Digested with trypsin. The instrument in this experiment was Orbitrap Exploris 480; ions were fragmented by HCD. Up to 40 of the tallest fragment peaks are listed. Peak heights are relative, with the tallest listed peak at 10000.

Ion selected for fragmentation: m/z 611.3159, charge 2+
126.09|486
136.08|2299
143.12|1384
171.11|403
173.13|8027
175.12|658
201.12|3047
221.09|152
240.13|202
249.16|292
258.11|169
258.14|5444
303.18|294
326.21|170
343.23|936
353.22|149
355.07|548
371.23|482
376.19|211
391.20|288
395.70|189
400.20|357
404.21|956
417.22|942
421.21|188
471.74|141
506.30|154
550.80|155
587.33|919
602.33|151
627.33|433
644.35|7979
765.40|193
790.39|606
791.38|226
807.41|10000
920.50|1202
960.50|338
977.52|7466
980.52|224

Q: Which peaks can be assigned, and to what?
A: 173.13 = a2, 258.14 = b3, 201.12 = b2, 136.08 = Y immonium, 417.22 = y3, 343.23 = a4, 175.12 = y1, 371.23 = b4, 400.20 = y3-NH3, 303.18 = y2, 391.20 = GLYG internal, 240.13 = b3-H2O, 353.22 = b4-H2O

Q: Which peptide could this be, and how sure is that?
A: SLGLYGK(+86.00)NQR 99%

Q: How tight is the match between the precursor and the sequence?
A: The calculated m/z comes out at 611.3148, for an error of +1.9 ppm.